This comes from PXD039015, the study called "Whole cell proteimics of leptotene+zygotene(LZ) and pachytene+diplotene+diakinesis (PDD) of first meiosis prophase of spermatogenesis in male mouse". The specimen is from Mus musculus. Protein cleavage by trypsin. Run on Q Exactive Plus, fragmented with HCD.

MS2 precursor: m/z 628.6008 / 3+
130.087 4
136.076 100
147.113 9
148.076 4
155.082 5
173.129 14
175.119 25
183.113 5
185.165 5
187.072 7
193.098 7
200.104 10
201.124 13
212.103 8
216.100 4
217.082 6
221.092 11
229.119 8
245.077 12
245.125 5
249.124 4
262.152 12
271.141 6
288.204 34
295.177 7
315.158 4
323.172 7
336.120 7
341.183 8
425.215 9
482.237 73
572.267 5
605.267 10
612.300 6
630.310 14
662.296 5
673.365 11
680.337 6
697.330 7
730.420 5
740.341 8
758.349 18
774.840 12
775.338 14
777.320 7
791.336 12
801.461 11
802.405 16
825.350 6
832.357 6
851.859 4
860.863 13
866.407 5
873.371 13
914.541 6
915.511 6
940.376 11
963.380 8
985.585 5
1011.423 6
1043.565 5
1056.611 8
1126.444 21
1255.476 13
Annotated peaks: y1 +R 175.119; y2 +S 262.152; y3 +Y 425.215; y4 +G 482.237; y5^2 +F 315.158; y6 +E 758.349; y7 +D 873.371; y13^2 774.840; y14^2 +D 832.357; y15^2 +G 860.863; b2 +YG 221.092; b3 +D 336.120; b7 825.350; b8 +D 940.376; b9 +A 1011.423; b10 +D 1126.444; b11 +E 1255.476; y2-NH3 245.125; y6-H2O 740.341; y15-H2O^2 851.859; a2 193.098; int AD 187.072; int DE-CO 217.082; int DE 245.077; imm(Y) 136.076; y13^2+i 775.338
Likeliest peptide: YGDFRADDADEFGYSR [99%]
Mods: none
Mass error: +2.5 ppm
Protein: Staphylococcal nuclease domain-containing protein 1 (Snd1, Q78PY7)
Protein's organism: Mus musculus
Stretches of unproven order: F4-D7